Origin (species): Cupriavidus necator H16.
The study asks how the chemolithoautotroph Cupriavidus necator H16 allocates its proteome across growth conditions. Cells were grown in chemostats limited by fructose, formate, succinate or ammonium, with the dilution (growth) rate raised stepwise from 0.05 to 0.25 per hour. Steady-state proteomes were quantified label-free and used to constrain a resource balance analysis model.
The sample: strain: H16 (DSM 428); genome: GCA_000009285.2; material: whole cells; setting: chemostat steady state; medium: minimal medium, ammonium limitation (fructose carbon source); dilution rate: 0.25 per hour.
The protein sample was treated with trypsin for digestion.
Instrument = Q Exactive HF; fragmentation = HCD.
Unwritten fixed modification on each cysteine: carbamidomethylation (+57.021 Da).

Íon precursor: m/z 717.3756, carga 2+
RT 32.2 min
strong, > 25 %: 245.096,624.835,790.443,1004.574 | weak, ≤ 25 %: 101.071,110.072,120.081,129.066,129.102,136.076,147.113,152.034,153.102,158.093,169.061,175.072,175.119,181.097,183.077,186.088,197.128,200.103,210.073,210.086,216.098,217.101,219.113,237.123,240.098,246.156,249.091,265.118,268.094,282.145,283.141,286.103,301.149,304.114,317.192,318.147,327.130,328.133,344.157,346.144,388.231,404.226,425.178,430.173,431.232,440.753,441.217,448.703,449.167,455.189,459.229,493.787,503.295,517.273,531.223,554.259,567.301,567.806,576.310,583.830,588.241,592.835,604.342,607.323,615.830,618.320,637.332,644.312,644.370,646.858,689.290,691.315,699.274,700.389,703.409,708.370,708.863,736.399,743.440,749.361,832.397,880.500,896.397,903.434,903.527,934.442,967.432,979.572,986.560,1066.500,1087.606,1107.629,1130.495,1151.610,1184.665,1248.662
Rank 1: GQPM[Oxidation]TLSVTVGTAR, probability 99%
Formula: C59H104N18O21S; Share of listed intensity explained: 62%; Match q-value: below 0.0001; Source protein: Probable periplasmic serine endoprotease DegP-like (H16_B0159, Q0K4W4); Position in protein: 374-387; Species: Cupriavidus necator; Residues the ladder does not order: G1-Q2, G11-T12
Marked peaks:
m/z 101.071: Q immonium
m/z 158.093: a(2)
m/z 169.061: b(2)-NH3
m/z 175.119: y(1)
m/z 186.088: b(2)
m/z 217.101: int PM[Oxidation]-CO
m/z 245.096: int PM[Oxidation]
m/z 246.156: y(2)
m/z 249.091: int M[Oxidation]T
m/z 283.141: b(3)
m/z 328.133: int PM[Oxidation]T-H2O
m/z 346.144: int PM[Oxidation]T
m/z 404.226: y(4)
m/z 430.173: b(4)
m/z 459.229: int PM[Oxidation]TL
m/z 493.787: y(10)-H2O++
m/z 503.295: y(5)
m/z 531.223: b(5)
m/z 567.301: y(11)-H2O++
m/z 576.310: y(11)++
m/z 592.835: y(12)-CH4SO++
m/z 604.342: y(6)
m/z 615.830: y(12)-H2O++
m/z 624.835: y(12)++
m/z 644.312: b(6)
m/z 703.409: y(7)
m/z 708.370: p-H2O++
m/z 708.863: p-NH3++
m/z 790.443: y(8)
m/z 903.527: y(9)
m/z 986.560: y(10)-H2O
m/z 1004.574: y(10)
m/z 1087.606: y(11)-CH4SO
m/z 1151.610: y(11)
m/z 1184.665: y(12)-CH4SO
m/z 1248.662: y(12)